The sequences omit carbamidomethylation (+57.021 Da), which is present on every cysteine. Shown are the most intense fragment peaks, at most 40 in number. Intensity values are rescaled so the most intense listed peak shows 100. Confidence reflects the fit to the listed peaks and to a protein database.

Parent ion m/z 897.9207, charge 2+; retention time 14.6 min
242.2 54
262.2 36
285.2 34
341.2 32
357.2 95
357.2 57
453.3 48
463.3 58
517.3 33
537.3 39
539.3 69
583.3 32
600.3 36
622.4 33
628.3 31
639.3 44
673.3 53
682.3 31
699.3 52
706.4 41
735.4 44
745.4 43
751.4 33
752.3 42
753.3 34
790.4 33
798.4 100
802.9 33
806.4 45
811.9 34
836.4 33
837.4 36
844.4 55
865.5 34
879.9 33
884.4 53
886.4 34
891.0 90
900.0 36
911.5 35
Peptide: IQDIEAQLGQCYNDK, probability 99%
Molecular formula: C75H119N21O28S; Precursor mass error: +0.8 ppm; Explained intensity: 30%; Bond coverage: 7 of 14; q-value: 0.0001; Organism: Saccharomyces cerevisiae
Fragment assignments:
798.4: b7
357.2: b3
539.3: y4
242.2: b2
884.4: y7
699.3: y5
453.3: b4-17
262.2: y2
911.5: b8

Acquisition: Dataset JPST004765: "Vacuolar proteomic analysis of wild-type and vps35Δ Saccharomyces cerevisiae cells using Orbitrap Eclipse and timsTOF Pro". The sample analysed here came from Saccharomyces cerevisiae. Conditions of this sample: strain: BY4741; material: isolated vacuoles; genotype: vps35 deletion; time: stationary phase. The protein sample was treated with trypsin for digestion. Expect fragment mass errors of up to 0.5 m/z.